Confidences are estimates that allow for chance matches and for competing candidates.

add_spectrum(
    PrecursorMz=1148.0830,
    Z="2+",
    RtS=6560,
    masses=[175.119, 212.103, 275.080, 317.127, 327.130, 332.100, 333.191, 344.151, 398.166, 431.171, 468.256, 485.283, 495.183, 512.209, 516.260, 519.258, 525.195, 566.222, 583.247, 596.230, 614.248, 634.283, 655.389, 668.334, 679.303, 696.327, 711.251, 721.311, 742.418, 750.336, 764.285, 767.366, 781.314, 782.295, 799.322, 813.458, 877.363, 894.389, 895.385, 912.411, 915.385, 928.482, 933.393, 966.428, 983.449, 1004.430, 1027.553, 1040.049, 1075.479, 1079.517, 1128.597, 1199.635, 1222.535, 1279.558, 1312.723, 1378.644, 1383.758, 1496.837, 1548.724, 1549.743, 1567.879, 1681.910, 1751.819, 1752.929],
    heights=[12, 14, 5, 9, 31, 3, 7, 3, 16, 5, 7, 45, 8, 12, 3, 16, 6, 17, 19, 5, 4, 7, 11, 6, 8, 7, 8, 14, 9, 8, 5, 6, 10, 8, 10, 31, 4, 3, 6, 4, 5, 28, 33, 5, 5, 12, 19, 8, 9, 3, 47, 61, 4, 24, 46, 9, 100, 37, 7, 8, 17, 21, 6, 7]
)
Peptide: SEPNDANAIALATVDASGLPNVR (0.99)
Theoretical neutral mass: 2294.1503 Da; Mass error: +0.5 ppm; Share of listed intensity explained: 71%; Protein's organism: Ruegeria pomeroyi
Explained peaks: 175.12: y1, 212.10: internal PN, 327.13: internal PND, 398.17: internal PNDA, 468.26: y4-NH3, 485.28: y4, 512.21: internal PNDAN, 525.20: b5-H2O, 583.25: internal PNDANA, 596.23: b6-H2O, 614.25: b6, 655.39: y6, 711.25: b7-NH3, 742.42: y7, 781.31: b8-H2O, 782.30: b8-NH3, 799.32: b8, 813.46: y8, 894.39: b9-H2O, 895.39: b9-NH3, 912.41: b9, 928.48: y9, 966.43: b10-NH3, 983.45: b10, 1027.55: y10, 1040.05: y21(2+), 1128.60: y11, 1199.64: y12, 1312.72: y13, 1383.76: y14, 1496.84: y15, 1567.88: y16, 1681.91: y17

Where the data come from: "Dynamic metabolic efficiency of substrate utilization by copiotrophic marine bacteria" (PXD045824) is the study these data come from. The study covers Alteromonas macleodii and Ruegeria pomeroyi DSS-3. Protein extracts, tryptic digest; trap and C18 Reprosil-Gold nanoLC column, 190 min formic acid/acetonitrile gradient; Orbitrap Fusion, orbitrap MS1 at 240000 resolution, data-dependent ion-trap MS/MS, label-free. Experimental condition: strain: DSS-3; material: cells; medium: acetate. Digestion protease: trypsin. These spectra were measured on Orbitrap Fusion.